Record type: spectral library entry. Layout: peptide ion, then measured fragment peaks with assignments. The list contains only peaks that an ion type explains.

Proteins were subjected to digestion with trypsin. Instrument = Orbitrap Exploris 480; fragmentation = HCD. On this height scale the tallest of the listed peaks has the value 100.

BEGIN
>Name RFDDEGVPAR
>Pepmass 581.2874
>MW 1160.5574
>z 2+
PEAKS
157.109  18 y(1)-H2O
158.093  17 y(1)-NH3
175.119  57 y(1)
326.182  29 y(3)-NH3
419.202  18 b(3)
499.302  19 y(5)
534.230  48 b(4)
572.778  100 p-NH3²⁺
628.340  49 y(6)
743.368  24 y(7)
791.366  17 a(7)
819.362  34 b(7)
END
Match probability: 0.99